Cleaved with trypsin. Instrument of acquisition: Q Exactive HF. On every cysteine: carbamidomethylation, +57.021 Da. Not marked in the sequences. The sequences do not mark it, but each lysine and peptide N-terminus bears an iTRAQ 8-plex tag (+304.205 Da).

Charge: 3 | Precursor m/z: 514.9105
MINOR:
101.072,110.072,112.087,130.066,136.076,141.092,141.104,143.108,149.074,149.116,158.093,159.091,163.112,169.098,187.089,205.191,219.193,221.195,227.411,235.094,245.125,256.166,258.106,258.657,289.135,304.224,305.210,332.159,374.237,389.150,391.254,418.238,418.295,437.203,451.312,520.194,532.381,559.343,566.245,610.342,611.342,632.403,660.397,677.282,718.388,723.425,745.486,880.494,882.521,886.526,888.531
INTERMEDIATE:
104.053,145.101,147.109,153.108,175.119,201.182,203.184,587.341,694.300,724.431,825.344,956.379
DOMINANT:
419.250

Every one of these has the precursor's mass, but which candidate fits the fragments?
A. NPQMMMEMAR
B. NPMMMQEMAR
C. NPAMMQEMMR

It's C: NPAMMQEMMR. Totals of matched b and y ions: 2 for A, 2 for B and 9 for C.

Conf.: confident
Ion assignments: 101.072 Imm-Q, 104.053 Imm-M, 112.087 Imm-R-NH3, 141.104 internal-PA-CO, 158.093 y1-NH3+, 169.098 internal-PA, 175.119 y1+, 289.135 y2-NH3+, 389.150 internal-MQE, 391.254 a1+, 419.250 b1+, 437.203 y3+, 520.194 internal-MMQE, 559.343 a3+, 566.245 y4+, 587.341 b3+, 677.282 y5-NH3+, 694.300 y5+, 718.388 b4+, 825.344 y6+, 956.379 y7+